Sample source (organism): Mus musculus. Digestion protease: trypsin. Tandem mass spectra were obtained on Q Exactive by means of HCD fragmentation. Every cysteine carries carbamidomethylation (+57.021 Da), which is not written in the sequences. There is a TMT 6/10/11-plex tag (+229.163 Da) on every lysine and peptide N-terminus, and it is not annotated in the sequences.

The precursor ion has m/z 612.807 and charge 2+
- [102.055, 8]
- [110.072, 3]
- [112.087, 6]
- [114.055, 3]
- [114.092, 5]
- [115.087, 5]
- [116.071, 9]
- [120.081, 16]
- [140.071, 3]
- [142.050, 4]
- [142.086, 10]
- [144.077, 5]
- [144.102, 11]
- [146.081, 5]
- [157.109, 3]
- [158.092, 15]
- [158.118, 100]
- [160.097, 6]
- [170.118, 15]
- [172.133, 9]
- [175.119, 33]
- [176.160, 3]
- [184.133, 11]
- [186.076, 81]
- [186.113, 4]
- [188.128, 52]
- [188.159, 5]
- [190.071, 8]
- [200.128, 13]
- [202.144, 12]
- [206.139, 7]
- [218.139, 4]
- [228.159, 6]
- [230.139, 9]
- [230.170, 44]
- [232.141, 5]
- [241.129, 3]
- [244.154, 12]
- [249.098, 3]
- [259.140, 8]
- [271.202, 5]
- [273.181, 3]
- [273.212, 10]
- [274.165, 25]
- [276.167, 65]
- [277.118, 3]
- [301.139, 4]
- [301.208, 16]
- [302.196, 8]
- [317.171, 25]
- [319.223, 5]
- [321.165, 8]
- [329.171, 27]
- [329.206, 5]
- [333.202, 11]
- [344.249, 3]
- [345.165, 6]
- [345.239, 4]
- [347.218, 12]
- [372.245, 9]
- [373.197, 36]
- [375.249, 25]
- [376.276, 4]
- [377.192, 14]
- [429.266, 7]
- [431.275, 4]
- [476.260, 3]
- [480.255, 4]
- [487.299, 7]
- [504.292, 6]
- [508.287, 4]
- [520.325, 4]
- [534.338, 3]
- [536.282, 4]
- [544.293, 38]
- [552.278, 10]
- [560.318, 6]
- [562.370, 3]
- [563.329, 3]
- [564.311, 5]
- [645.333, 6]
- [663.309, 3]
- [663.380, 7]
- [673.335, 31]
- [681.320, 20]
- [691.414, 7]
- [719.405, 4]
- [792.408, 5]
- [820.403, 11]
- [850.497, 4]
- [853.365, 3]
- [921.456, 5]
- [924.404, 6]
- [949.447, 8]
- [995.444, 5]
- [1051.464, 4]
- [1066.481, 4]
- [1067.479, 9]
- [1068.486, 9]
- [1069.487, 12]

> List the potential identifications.
AAGDEFETR
How sure: almost certain
Lower-ranked matches: nothing close

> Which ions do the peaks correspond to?
y(1)+ 175.119
y(2)+ 276.167
y(4)+ 552.278
y(5)+ 681.320
y(7)+ 853.365
y(8)+ 924.404
b(1)+ 301.208
b(2)+ 372.245
b(3)+ 429.266
b(4)+ 544.293
b(5)+ 673.335
b(6)+ 820.403
b(7)+ 949.447
y(1)-H2O+ 157.109
y(1)-NH3+ 158.092
y(2)-NH3+ 259.140
y(5)-H2O+ 663.309
a(1)+ 273.212
a(2)+ 344.249
a(6)+ 792.408
a(7)+ 921.456
immonium E 102.055
immonium R-NH3 112.087
immonium F 120.081
intact tag 230.170

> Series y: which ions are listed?
y1, y2, y4, y5, y7 and y8.

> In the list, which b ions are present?
b1, b2, b3, b4, b5, b6 and b7.

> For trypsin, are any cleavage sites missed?
Missed sites: 0.

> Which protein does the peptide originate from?
Bcl-2-like protein 2 (Bcl2l2, P70345), residues 48 to 56 (shared; other genes: 1).